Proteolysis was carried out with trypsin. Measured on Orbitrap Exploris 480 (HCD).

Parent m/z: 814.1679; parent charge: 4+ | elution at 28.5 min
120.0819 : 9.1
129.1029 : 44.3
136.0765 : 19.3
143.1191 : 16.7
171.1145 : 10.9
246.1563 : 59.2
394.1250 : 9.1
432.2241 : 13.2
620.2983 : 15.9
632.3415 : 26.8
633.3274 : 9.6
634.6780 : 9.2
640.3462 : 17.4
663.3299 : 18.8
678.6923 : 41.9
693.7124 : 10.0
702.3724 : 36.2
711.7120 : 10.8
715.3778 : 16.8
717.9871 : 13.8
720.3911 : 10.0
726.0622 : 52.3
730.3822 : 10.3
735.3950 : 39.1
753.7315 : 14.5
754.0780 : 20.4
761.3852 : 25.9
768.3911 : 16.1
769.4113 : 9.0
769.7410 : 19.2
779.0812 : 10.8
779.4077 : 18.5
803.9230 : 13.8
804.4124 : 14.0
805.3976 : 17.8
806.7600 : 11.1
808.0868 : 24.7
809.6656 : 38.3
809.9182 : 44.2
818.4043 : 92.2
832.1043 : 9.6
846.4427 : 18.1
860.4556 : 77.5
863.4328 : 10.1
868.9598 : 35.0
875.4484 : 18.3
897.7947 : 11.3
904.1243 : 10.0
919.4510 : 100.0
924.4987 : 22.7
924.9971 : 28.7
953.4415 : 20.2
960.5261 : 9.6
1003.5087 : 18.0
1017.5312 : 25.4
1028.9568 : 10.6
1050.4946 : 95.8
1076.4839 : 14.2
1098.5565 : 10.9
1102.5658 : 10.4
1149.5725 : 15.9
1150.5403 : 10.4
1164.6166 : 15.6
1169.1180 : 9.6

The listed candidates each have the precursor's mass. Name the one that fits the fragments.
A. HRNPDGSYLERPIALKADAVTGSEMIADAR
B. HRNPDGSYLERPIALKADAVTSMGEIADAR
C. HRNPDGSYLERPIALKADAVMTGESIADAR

C
Matching b and y ions: 18 for A, 17 for B and 22 for C.

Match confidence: almost certain, 99%
Peak identities: {"246.1563": "y2", "432.2241": "y4", "632.3415": "y6", "761.3852": "y7", "818.4043": "y8", "919.4510": "y9", "1050.4946": "y10", "1149.5725": "y11", "620.2983": "b5", "663.3299": "b11++", "768.3911": "b13++", "803.9230": "b14++", "860.4556": "b15++", "924.4987": "b16++", "640.3462": "b17+++", "1017.5312": "b18++", "678.6923": "b18+++", "702.3724": "b19+++", "1102.5658": "b20++", "735.3950": "b20+++", "779.0812": "b21+++", "1003.5087": "b28+++", "809.6656": "parent-H2O++++", "809.9182": "parent-NH3++++", "143.1191": "internal-AV-CO", "171.1145": "internal-AV", "136.0765": "Imm-Y", "924.9971": "b16++ iso1"}